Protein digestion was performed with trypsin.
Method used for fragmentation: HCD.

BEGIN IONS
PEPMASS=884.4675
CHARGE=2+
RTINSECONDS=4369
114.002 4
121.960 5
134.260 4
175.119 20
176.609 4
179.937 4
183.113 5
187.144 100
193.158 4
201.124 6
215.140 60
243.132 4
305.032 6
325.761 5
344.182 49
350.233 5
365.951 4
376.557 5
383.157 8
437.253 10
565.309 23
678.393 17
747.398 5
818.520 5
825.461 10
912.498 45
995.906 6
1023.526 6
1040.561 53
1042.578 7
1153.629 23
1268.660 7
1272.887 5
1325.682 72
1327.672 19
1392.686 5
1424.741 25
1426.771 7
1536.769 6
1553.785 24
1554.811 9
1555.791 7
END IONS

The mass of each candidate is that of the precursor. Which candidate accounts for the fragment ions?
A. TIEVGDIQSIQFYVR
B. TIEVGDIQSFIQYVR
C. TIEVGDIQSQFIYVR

Result: B, TIEVGDIQSFIQYVR. Matches among the b and y ions: 12 for A, 14 for B and 12 for C.

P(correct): 0.99
What each peak is: 187.144 = a2; 1325.682 = y11; 215.140 = b2; 1040.561 = y8; 344.182 = b3; 912.498 = y7; 1424.741 = y12; 1553.785 = y13; 565.309 = y4; 1153.629 = y9; 175.119 = y1; 678.393 = y5; 437.253 = y3; 825.461 = y6; 1268.660 = y10; 1023.526 = y8-17; 1536.769 = y13-17; 243.132 = int IE